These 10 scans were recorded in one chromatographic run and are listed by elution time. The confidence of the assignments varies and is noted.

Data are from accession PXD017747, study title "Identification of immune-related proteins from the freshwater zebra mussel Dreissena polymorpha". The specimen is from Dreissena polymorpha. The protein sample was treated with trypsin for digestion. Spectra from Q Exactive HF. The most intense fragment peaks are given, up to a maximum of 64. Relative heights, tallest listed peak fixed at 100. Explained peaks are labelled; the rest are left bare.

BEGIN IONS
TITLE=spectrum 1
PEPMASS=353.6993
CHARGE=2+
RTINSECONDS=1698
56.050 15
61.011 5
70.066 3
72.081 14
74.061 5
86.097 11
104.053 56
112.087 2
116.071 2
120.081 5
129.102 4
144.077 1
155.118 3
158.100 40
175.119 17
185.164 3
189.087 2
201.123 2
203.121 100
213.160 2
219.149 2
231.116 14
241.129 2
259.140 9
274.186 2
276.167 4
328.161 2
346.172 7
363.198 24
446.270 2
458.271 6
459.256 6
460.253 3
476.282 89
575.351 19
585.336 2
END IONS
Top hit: no reliable match

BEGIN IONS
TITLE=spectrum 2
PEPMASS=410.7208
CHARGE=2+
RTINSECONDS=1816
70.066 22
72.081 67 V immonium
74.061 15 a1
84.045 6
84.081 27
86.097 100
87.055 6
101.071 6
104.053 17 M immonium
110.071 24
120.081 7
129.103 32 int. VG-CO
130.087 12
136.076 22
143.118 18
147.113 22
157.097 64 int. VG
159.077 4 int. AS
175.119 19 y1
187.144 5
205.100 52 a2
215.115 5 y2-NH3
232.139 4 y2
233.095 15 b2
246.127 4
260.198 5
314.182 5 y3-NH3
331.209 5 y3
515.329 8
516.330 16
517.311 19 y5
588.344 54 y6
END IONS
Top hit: TMASVVGR (fairly high)
Elemental formula: C33H61N11O11S
Calculated mass: 819.4273 Da
Precursor error: -0.3 ppm
Cleavages seen: 5 of 7
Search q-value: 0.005

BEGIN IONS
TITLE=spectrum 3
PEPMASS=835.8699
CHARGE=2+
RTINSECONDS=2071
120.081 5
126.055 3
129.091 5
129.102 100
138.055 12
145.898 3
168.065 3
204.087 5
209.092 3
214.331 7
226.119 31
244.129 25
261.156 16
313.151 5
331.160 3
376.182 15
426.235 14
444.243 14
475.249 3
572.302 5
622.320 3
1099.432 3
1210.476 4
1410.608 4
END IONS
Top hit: no reliable match

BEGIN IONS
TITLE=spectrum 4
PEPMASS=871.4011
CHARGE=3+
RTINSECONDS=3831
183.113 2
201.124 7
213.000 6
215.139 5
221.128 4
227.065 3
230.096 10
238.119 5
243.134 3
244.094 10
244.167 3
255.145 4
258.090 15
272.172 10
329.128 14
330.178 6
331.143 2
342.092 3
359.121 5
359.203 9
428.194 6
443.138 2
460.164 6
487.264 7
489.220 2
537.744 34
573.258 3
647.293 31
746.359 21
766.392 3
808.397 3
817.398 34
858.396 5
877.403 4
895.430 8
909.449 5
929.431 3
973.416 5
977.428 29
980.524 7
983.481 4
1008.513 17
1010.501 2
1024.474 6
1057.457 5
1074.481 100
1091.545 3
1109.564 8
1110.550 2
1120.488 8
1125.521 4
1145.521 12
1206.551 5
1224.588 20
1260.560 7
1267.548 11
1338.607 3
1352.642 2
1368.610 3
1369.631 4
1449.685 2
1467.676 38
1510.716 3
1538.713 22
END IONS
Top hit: unassigned

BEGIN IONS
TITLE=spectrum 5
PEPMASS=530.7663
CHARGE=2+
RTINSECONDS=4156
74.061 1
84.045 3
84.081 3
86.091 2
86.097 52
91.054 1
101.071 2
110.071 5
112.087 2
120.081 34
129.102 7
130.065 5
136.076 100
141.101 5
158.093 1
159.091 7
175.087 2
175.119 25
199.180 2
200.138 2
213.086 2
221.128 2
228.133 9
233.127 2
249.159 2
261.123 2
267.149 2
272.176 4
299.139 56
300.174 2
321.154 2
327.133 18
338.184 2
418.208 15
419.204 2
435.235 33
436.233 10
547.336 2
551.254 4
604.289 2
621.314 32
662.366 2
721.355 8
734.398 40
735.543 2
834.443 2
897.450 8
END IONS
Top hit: no reliable match

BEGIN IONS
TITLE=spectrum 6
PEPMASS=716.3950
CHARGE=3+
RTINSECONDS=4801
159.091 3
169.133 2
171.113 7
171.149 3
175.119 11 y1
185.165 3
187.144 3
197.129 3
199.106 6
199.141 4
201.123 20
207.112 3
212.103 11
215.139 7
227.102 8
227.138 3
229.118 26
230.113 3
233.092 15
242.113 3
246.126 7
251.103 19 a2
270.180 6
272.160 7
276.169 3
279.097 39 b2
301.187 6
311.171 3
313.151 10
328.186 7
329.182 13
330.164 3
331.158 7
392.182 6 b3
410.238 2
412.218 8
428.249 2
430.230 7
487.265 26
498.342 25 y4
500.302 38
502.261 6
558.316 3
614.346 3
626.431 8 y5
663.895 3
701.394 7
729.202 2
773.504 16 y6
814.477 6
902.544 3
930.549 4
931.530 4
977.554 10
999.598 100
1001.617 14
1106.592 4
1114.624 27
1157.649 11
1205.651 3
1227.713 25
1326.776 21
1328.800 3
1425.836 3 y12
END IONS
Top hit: YDLTGTALVIDPDFKPILR (medium)

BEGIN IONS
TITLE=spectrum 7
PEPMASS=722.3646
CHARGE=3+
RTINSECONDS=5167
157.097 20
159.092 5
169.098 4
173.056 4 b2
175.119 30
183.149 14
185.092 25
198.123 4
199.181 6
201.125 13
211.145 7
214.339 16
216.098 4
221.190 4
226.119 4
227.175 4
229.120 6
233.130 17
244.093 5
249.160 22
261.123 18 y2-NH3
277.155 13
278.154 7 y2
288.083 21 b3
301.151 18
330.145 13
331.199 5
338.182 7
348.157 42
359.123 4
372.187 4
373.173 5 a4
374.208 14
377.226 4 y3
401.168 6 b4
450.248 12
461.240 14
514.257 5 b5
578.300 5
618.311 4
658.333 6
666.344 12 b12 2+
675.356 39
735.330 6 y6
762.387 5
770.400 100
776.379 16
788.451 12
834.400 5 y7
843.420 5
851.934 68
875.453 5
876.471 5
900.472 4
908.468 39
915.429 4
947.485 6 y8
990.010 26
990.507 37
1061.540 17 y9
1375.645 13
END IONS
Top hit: DGDLLLDFSKNLVNEDVMK (fairly high)
Elemental formula: C94H153N23O33S
Calculated mass: 2164.0722 Da
Precursor error: -0.1 ppm
Cleavages seen: 10 of 18
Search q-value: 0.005
Source protein: Glucose-6-phosphate isomerase (DPMN_173383, A0A9D4E2K9)

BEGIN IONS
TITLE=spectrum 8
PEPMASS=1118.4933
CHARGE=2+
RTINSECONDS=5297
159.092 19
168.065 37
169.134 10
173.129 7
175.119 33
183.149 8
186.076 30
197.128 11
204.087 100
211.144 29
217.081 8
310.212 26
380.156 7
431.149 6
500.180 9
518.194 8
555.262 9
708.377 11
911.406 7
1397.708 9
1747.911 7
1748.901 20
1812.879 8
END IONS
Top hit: no peptide assigned

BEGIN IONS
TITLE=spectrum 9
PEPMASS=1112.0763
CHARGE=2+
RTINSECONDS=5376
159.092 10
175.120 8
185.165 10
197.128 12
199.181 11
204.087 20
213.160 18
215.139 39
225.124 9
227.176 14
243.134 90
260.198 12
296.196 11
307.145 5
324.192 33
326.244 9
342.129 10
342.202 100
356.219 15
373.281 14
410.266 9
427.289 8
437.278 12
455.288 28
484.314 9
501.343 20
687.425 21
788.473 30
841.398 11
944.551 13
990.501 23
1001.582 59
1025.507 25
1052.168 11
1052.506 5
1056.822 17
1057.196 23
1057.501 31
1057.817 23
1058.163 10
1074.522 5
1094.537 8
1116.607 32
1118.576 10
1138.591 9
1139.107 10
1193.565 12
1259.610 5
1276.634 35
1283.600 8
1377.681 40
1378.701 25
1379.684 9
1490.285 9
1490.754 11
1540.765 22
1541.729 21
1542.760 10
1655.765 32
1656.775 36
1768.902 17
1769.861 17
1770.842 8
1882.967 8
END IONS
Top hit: not identified

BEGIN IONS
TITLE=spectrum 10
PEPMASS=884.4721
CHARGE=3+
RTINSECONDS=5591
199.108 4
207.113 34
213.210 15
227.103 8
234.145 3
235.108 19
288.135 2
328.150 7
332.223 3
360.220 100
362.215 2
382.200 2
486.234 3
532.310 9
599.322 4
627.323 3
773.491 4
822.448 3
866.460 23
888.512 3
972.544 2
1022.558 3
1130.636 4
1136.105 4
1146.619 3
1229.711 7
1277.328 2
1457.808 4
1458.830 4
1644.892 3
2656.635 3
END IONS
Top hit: no peptide assigned